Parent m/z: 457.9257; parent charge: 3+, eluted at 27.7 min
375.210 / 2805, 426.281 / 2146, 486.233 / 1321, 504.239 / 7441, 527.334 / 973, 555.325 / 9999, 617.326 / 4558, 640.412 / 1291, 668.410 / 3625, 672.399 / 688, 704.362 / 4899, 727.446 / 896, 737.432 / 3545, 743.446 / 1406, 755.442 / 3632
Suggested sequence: (+57.02)-RVLELSLEEAR
Posterior probability: 0.60
Lower-ranked matches: RVLE(+57.02)LSLEEAR (0.05)
Measured neutral mass: 1370.755 Da
Peak assignments under the best match: b3 at 426.28; y4-H2O at 486.23; y4 at 504.24; a4 at 527.33; b4 at 555.33; y5 at 617.33; a5 at 640.41; b5 at 668.41; y6 at 704.36; a6 at 727.45; b6-H2O at 737.43; b6 at 755.44

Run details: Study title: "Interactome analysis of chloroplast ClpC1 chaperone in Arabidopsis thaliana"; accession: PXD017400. The sample was sourced from Arabidopsis thaliana. Sample conditions: material: rosette leaf, StrepTactin affinity eluate. Proteolysis was carried out with trypsin. The spectra were recorded on Q Exactive.